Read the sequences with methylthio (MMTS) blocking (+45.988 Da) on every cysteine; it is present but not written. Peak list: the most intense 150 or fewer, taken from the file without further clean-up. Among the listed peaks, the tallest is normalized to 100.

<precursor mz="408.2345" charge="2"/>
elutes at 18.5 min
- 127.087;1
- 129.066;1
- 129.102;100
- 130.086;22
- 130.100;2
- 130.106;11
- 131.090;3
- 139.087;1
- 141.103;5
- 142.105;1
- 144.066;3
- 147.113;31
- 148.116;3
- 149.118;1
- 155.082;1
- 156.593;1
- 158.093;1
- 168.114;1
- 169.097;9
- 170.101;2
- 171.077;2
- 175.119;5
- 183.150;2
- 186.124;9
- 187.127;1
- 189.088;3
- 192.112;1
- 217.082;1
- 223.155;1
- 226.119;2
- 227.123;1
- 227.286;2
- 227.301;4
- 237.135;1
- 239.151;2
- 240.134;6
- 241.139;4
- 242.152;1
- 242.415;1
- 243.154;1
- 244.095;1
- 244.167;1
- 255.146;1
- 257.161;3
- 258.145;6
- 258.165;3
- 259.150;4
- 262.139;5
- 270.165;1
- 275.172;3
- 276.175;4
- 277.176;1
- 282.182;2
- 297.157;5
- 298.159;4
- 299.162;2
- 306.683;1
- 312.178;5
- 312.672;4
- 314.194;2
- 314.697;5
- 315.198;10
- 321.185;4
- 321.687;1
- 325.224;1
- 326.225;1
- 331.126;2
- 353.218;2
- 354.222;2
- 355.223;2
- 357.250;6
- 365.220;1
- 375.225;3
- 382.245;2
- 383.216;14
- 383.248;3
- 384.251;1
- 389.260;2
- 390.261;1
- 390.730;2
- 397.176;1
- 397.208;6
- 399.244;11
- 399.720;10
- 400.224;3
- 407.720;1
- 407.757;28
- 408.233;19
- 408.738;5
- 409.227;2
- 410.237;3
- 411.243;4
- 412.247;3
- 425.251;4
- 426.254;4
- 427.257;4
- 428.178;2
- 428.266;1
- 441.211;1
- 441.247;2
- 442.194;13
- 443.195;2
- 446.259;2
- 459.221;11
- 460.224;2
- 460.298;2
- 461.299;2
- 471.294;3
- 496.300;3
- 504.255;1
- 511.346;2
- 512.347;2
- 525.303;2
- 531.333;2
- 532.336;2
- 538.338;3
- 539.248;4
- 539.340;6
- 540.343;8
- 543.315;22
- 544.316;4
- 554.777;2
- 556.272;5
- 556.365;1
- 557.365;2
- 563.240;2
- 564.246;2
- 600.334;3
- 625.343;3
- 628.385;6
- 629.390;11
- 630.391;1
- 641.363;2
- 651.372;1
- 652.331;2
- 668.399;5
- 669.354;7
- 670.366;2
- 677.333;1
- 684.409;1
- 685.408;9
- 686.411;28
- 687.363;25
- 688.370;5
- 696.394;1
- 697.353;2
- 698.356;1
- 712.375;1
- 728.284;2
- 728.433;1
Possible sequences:
#1 KSENPIK: high
Elemental formula: C35H62N10O12
Monoisotopic mass: 814.4549 Da
Precursor error: -0.5 ppm
Explained intensity: 42%
Bond coverage: 6 of 6
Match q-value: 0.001
Ions assigned:
129.102  y1-H2O
130.086  y1-NH3
130.106  y1-H2O isotope
131.090  y1-NH3 isotope
147.113  y1
148.116  y1 isotope
331.126  internal SEN
357.250  y3
399.720  p-NH3++
400.224  p-NH3++ isotope
408.233  p++
408.738  p++ isotope
428.178  internal SENP
441.211  b4-H2O
442.194  b4-NH3
443.195  b4-NH3 isotope
459.221  b4
460.224  b4 isotope
471.294  y4
539.248  b5-NH3
556.272  b5
600.334  y5
641.363  a6
652.331  b6-NH3
669.354  b6
687.363  y6
688.370  y6 isotope

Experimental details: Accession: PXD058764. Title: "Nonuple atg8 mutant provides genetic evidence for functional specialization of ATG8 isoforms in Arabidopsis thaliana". Organism of origin: Arabidopsis thaliana. Sample conditions: strain: Col-0; material: seedlings, 7-day-old; extract: streptavidin pull-down of biotinylated proteins, on-bead trypsin digest. Digest: trypsin. Tandem mass spectra were obtained on Orbitrap Exploris 480 by means of HCD fragmentation.